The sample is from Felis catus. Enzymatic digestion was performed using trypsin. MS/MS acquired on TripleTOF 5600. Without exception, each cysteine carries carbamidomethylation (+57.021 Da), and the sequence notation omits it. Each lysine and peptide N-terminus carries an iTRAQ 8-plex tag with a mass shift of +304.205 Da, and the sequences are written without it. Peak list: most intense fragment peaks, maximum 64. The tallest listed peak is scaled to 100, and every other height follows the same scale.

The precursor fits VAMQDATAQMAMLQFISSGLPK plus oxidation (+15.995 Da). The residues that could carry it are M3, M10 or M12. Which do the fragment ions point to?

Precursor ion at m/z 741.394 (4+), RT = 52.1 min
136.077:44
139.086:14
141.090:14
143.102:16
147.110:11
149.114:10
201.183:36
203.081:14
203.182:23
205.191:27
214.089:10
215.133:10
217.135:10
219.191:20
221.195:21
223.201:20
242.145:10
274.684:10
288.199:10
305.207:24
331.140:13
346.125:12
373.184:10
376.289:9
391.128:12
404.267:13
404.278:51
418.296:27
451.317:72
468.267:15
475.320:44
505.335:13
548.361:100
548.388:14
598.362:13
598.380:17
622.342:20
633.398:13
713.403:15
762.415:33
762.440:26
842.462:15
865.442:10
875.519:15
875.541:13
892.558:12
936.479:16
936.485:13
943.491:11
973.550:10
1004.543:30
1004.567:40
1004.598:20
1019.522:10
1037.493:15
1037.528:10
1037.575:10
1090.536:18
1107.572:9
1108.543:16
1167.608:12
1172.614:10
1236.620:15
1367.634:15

Ion evidence (b3 at 622.342, b6 at 936.479 and b8 at 1108.543) fits M3, not M10. A fit to b3 at 622.342, b6 at 936.479 and b8 at 1108.543 is obtained with M3 and not with M12. The modification is assigned to M3: VAM(ox)QDATAQMAMLQFISSGLPK.

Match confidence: confident
Peak labels: 451.32 -> y1, 548.36 -> y2, 274.68 -> y2^2, 892.56 -> y6, 404.28 -> b1, 475.32 -> b2, 622.34 -> b3, 865.44 -> b5, 936.48 -> b6, 1037.53 -> b7, 1108.54 -> b8, 1236.62 -> b9, 1367.63 -> b10, 875.52 -> y6-17, 1019.52 -> b7-18, 1090.54 -> b8-18, 1172.61 -> b9-64, 376.29 -> a1, 331.14 -> int. AQM, 391.13 -> int. M(ox)QD